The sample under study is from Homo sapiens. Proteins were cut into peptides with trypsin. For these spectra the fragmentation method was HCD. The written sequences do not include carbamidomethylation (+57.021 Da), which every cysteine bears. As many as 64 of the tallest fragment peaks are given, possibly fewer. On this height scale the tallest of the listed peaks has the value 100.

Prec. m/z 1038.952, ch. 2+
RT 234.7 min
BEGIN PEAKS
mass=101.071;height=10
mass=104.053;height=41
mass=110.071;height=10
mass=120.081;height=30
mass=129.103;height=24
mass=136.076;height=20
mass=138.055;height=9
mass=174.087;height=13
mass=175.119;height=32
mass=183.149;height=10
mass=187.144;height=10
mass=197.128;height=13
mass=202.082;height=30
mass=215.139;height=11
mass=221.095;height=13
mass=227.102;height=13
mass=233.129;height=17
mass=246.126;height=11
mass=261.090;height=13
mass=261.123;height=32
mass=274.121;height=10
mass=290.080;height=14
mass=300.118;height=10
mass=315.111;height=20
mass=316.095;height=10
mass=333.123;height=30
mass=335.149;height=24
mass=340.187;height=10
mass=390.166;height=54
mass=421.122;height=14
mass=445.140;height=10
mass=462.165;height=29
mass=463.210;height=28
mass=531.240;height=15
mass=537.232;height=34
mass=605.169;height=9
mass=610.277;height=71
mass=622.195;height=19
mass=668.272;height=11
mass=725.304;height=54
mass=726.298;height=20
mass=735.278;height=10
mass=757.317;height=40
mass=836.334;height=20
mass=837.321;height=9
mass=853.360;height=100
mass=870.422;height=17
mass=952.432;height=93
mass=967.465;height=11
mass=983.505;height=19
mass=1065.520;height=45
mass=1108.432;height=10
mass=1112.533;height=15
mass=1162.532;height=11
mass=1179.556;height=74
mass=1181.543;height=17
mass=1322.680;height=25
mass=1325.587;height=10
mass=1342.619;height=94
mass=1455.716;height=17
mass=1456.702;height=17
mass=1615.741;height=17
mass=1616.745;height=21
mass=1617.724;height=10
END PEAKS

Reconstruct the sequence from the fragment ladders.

The uncharged mass of the precursor at m/z 1038.952 (2+) is 2075.889 Da.

Stepping through the y ions from the C-terminus, beginning from water plus a proton (19.018):
y1 175.119: +156.101 = R
y2 335.149: +160.030 = C(+57.02)
y3 463.210: +128.061 = Q
y4 610.277: +147.067 = F
y5 725.304: +115.027 = D
y6 853.360: +128.056 = Q
y7 952.432: +99.072 = V
y8 1065.520: +113.088 = L/I
y9 1179.556: +114.036 = N
y10 1342.619: +163.063 = Y
y11 1455.716: +113.097 = L/I
y12 1615.741: +160.025 = C(+57.02)
Delta mass, final y ion to intact peptide (MH+): 461.16 = a gap that this step does not resolve

b ions read from the N-terminal end; the starting point is a proton (1.007):
b2 202.082: +201.075 = tentatively N + S, order unknown
b3 333.123: +131.041 = M
b4 462.165: +129.042 = E
b5 622.195: +160.030 = C(+57.02)
b6 735.278: +113.083 = L/I

From these steps alone: {201.075}MECLYNLVQDFQCR. L is written for L/I.

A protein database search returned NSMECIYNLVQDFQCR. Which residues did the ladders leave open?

201.075 = NS (calculated 201.075)
The peptide's calculated mass is 2075.886 Da.

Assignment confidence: 99%
Annotated peaks: 175.12 is y(1), 335.15 is y(2), 463.21 is y(3), 610.28 is y(4), 725.30 is y(5), 853.36 is y(6), 952.43 is y(7), 1065.52 is y(8), 1179.56 is y(9), 1342.62 is y(10), 1455.72 is y(11), 1615.74 is y(12), 202.08 is b(2), 333.12 is b(3), 462.17 is b(4), 622.20 is b(5), 735.28 is b(6), 836.33 is y(6)-NH3, 1162.53 is y(9)-NH3, 1325.59 is y(10)-NH3, 315.11 is b(3)-H2O, 316.10 is b(3)-NH3, 445.14 is b(4)-NH3, 605.17 is b(5)-NH3, 174.09 is a(2), 246.13 is int(CI-CO), 261.09 is int(ME), 274.12 is int(CI), 290.08 is int(EC), 421.12 is int(MEC), 101.07 is imm Q, 104.05 is imm M, 120.08 is imm F, 136.08 is imm Y, 1616.75 is y(12) isotope